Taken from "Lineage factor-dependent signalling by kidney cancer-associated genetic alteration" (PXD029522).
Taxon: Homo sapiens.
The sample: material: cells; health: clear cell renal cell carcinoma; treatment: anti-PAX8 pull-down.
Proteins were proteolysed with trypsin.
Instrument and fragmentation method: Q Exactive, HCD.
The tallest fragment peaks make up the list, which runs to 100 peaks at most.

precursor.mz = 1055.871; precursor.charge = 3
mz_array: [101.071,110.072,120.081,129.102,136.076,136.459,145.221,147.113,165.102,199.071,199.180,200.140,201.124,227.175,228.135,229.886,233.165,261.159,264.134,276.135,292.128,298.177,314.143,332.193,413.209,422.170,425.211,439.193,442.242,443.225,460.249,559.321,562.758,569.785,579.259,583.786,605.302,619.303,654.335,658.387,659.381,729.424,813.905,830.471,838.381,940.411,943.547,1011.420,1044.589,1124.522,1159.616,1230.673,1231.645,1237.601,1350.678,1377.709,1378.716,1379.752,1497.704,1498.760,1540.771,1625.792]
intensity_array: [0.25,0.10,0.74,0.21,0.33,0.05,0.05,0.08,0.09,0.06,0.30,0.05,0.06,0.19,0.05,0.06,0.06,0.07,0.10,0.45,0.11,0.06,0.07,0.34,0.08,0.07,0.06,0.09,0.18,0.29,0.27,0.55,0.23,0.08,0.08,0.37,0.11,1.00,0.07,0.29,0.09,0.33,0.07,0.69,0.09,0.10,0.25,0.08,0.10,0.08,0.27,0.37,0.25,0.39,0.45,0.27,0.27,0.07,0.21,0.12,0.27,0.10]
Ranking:
1. ILGM[Oxidation]EVHQQNALFQYFADTLTAVVQNAK | 98%
PTMs: oxidation on M4 | Bond coverage: 16 of 27 | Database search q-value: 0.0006 | Protein's organism: Homo sapiens | Measured neutral mass: 3164.591 Da
Fragment ions: {"147.113": "y1", "332.193": "y3", "460.249": "y4", "559.321": "y5", "658.387": "y6", "729.424": "y7", "830.471": "y8", "943.547": "y9", "1044.589": "y10", "1159.616": "y11", "1230.673": "y12", "1540.771": "y14", "227.175": "b2", "583.786": "b10^2", "1237.601": "b11", "619.303": "b11^2", "1350.678": "b12", "1625.792": "b14", "129.102": "y1-H2O", "200.140": "y2-H2O", "201.124": "y2-NH3", "442.242": "y4-H2O", "443.225": "y4-NH3", "199.180": "a2", "228.135": "VQ internal", "233.165": "LF-CO internal", "261.159": "LF internal", "264.134": "QY-CO internal", "276.135": "FQ internal", "292.128": "QY internal", "314.143": "QNA internal", "439.193": "FQY internal", "101.071": "Q immonium", "110.072": "H immonium", "120.081": "F immonium", "136.076": "Y immonium"}